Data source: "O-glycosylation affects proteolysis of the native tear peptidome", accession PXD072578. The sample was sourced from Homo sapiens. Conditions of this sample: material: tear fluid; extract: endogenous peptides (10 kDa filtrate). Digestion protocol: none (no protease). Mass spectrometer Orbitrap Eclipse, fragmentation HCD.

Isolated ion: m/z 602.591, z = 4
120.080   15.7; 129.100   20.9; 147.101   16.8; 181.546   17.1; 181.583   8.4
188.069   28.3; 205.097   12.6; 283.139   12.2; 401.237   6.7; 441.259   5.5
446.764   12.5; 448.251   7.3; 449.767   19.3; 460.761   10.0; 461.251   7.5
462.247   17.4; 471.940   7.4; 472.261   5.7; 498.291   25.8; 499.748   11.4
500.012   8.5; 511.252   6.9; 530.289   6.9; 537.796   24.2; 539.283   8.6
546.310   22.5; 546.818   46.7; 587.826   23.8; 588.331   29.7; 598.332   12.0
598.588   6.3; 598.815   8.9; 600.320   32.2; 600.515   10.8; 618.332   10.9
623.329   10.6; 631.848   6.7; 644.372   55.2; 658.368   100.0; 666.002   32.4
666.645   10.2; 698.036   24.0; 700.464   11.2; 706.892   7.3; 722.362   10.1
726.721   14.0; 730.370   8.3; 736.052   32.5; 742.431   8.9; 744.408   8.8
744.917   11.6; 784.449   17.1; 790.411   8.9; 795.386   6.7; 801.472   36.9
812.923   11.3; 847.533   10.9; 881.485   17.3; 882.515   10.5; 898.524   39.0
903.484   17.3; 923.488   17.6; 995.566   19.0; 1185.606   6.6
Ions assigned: 120.080 imm. F, 283.139 int. PGQ, 401.237 y6^2, 441.259 y7-NH3^2, 449.767 y7^2, 460.761 b7^2, 498.291 y8^2, 530.289 b4-NH3, 537.796 b9^2, 546.818 y9^2, 598.332 parent-NH3^4, 598.588 parent-NH3^4+i, 658.368 b11^2, 706.892 b12^2, 784.449 y6-NH3, 801.472 y6, 898.524 y7, 903.484 b7-NH3, 995.566 y8, 1185.606 b10-NH3
Candidate sequences:
#1 FSRRPYLPGQLPPPPLYRPR: strong, 90%
Modified residues: none
Elemental formula: C114H175N33O25
Explained intensity: 40%
Bonds covered: 6 of 19
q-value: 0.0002
Protein: Opiorphin prepropeptide (OPRPN, Q99935)
Protein positions: 24-43
Precursor neutral mass: 2406.335 Da
Order not shown by the fragments: F1-L7, P8-G9, Q10-L11, P15-R20